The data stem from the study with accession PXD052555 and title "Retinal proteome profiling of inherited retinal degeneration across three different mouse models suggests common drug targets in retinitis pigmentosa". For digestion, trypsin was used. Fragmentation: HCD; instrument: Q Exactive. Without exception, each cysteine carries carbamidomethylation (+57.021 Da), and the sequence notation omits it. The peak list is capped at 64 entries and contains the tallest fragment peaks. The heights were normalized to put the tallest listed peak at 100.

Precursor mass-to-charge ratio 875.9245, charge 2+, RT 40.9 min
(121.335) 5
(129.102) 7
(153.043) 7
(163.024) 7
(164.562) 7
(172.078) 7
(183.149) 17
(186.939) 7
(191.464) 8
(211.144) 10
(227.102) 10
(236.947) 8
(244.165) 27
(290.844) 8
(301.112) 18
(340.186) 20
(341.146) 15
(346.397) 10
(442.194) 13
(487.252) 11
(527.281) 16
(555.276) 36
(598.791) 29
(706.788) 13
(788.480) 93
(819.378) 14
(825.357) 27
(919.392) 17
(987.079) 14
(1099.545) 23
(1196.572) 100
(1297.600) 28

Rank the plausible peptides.
LPENTPPCQQVDQPK
Confidence in the match: confident
Other contenders: none close

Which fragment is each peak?
m/z 129.102: y1-H2O
m/z 183.149: a2
m/z 211.144: b2
m/z 227.102: internal PE
m/z 244.165: y2
m/z 340.186: b3
m/z 341.146: internal PEN
m/z 442.194: internal PENT
m/z 487.252: y4
m/z 527.281: a5
m/z 555.276: b5
m/z 598.791: y10++
m/z 819.378: y14++
m/z 1196.572: y10

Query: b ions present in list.
b2, b3 and b5.

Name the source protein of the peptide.
mRNA cap guanine-N(7) methyltransferase (Rnmt, Q9D0L8), residues 30 to 44.

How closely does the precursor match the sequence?
The calculated value is m/z 875.9251, and the resulting error is -0.6 ppm.

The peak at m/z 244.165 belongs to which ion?
That peak, m/z 244.165, is y2: the last 2 residues (PK), charge 1+.